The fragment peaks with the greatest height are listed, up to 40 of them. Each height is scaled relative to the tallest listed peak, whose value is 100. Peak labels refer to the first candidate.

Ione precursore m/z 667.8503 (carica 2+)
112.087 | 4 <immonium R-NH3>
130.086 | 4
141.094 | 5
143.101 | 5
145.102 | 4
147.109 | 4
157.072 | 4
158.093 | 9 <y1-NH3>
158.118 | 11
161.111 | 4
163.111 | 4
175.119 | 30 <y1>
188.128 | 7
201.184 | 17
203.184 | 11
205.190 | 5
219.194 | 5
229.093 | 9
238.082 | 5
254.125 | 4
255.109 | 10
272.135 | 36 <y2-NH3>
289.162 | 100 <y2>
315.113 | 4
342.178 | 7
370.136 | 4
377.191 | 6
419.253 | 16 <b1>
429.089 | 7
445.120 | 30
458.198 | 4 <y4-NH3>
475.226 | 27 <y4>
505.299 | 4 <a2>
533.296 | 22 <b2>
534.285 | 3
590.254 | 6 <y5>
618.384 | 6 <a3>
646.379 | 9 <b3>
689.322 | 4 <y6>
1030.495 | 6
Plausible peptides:
1. [+304.2054]-NNLVDADNR, probability 99%
PTMs: an iTRAQ 8-plex tag on the N-terminus
Chemical formula: C47[13C]7H91N18[15N]O20
Calculated monoisotopic mass: 1333.6893 Da
Precursor mass error: -2.4 ppm
Matched intensity: 60%
Cleavages seen: 7 of 8
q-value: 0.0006
Neutral mass: 1333.686 Da
Stretches of unproven order: A6-D7

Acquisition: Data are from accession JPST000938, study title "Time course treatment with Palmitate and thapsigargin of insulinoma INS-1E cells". Derived from Rattus rattus. Experimental condition: material: INS-1E insulinoma cells; strain: INS-1E. Protease: trypsin. Which instrument and fragmentation? LTQ Orbitrap Velos and HCD.